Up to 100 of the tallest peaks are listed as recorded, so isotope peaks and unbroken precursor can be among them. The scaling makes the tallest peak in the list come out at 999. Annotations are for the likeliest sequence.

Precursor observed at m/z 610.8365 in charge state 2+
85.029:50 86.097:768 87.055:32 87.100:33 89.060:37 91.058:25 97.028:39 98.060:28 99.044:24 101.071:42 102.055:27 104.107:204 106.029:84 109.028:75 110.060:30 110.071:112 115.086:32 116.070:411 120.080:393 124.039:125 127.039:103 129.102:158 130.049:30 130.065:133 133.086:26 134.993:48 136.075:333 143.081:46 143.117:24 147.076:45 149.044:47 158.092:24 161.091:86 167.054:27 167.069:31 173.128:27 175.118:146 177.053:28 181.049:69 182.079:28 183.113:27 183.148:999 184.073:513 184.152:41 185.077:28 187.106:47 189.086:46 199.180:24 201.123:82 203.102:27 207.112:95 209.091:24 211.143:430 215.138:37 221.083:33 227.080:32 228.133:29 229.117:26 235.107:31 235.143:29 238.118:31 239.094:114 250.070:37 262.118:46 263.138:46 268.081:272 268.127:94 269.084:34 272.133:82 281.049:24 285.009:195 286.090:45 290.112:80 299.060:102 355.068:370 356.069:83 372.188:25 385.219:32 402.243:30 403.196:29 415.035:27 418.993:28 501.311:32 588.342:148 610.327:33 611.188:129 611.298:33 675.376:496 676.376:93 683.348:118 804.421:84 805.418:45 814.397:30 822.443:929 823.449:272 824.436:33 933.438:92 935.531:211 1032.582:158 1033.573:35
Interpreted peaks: [(175.118, "y1 +R"), (402.243, "y3 +IN"), (501.311, "y4 +V"), (588.342, "y5 +S"), (675.376, "y6 +S"), (822.443, "y7 +F"), (935.531, "y8 +I"), (1032.582, "y9 +P"), (189.086, "b2 +ST"), (158.092, "y1-NH3"), (272.133, "y2-NH3"), (385.219, "y3-NH3"), (804.421, "y7-H2O"), (268.127, "b3-H2O"), (161.091, "a2"), (86.097, "L/I immonium"), (87.055, "N immonium"), (120.080, "F immonium"), (87.100, "L/I immonium+i"), (676.376, "y6+i"), (805.418, "y7-H2O+i"), (823.449, "y7+i")]
Call: STPIFSSVINR - 0.99
Chemical formula: C54H89N15O17 | Mass error: +1.9 ppm | Cleavages seen: 8 of 10 | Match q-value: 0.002 | Measured neutral mass: 1219.658 Da | Termini: one end was not made by the enzyme

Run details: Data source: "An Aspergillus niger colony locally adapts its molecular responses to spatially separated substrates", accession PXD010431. Species sampled: Aspergillus niger. Protein digestion was performed with trypsin. The instrument was Q Exactive.